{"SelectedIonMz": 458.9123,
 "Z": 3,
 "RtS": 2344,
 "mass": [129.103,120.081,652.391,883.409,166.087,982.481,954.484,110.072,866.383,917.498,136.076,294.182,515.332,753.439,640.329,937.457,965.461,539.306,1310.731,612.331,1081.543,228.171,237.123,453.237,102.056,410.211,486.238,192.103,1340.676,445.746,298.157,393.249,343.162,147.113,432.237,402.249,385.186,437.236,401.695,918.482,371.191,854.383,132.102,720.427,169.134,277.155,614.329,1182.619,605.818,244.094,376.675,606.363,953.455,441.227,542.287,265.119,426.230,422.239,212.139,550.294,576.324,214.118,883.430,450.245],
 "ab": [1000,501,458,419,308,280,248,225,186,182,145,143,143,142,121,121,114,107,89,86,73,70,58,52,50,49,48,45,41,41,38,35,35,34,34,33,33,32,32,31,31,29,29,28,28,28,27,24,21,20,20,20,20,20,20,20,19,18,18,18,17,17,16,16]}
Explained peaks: y1 at 166.087; y2 at 294.182; y3 at 393.249; y5 at 606.363; y9^2 at 550.294; b5 at 640.329; b6^2 at 385.186; b7 at 883.409; b8 at 982.481; b9 at 1081.543; y2-17 at 277.155; b2-64 at 212.139; b4-17 at 486.238; b5-64 at 576.324; b6-17^2 at 376.675; b7-17 at 866.383; b8-64 at 918.482; b8-17 at 965.461; a5 at 612.331; a8 at 954.484; precursor-17^3 at 453.237; internal NV at 214.118; internal VK at 228.171; internal EN at 244.094; internal ENV at 343.162; imm E at 102.056; imm H at 110.072; imm F at 120.081
Putative IDs:
1) KM[Oxidation]LNHENVVKF, very strong, 99%
Modified residues: oxidation on M2; Molecular formula: C61H99N17O17S; Calculated monoisotopic mass: 1373.7126 Da; Explained intensity: 50%; Cleavages seen: 7 of 10; Stretches of unproven order: K1-M2, L3-H5

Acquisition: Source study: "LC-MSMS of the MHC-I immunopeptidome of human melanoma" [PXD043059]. Sample origin: Homo sapiens. Experimental condition: extract: MHC class I immunoprecipitated peptides. Measurement was carried out with no protease digestion. Which instrument? orbitrap.